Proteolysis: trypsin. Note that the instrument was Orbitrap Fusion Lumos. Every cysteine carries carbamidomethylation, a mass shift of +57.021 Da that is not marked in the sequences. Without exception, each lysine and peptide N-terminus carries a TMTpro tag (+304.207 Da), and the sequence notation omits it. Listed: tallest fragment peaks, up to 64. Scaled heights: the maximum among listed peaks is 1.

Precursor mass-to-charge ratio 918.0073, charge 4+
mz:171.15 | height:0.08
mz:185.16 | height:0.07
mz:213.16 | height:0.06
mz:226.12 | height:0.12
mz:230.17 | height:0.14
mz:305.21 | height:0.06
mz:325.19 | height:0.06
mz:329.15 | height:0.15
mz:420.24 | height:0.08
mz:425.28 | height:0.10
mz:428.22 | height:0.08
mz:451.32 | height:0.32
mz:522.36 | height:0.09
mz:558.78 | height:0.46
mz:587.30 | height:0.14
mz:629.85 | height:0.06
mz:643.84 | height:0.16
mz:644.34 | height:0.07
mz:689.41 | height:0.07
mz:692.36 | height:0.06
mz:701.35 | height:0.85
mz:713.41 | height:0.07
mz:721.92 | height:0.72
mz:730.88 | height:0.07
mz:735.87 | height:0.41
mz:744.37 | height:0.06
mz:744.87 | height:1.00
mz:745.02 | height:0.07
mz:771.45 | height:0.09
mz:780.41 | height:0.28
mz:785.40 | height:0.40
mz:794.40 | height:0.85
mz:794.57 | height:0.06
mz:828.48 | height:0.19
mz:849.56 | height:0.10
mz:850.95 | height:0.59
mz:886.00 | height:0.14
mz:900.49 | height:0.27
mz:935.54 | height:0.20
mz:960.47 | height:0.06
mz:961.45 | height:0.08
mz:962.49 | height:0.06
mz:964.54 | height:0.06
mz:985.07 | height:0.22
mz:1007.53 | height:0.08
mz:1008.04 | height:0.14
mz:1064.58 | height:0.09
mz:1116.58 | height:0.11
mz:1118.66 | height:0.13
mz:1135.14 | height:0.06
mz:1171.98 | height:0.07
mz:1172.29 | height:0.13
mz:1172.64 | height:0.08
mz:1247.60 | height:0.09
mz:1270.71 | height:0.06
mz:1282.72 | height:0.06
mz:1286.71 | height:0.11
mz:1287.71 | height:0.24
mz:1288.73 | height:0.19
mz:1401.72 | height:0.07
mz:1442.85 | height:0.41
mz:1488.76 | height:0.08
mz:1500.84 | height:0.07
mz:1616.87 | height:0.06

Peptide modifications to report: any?
No modifications to list.

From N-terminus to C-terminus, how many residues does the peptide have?
It has 28 residues.

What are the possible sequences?
DRPQEADGIDSVIVVDNVPQVGPDRLEK
ID confidence: very strong
Could also be: none found

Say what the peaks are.
  451.32 y1
  849.56 y4
  425.28 y4 2+
  1118.66 y7
  1442.85 y10
  721.92 y10 2+
  771.45 y11 2+
  828.48 y12 2+
  886.00 y13 2+
  985.07 y15 2+
  420.24 b1
  1116.58 b7
  558.78 b7 2+
  587.30 b8 2+
  643.84 b9 2+
  701.35 b10 2+
  744.87 b11 2+
  794.40 b12 2+
  850.95 b13 2+
  900.49 b14 2+
  1007.53 b16 2+
  1488.76 b25 2+
  713.41 y10-NH3 2+
  1616.87 y27-NH3 2+
  735.87 b11-H2O 2+
  785.40 b12-H2O 2+
  1401.72 b24-H2O 2+
  185.16 internal VI-CO
  213.16 internal VI
  226.12 internal PQ
  325.19 internal VPQ
  329.15 internal QEA
  428.22 internal VVDN
  305.21 tag ion

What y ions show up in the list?
y1, y4, y7, y10, y11, y12, y13 and y15.

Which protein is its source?
Eukaryotic translation initiation factor 3 subunit B (Eif3b, Q8JZQ9), residues 164 to 191.

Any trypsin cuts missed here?
1, C-terminal to R25.

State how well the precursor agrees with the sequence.
theoretical_mz=917.9989; error=+9.1 ppm.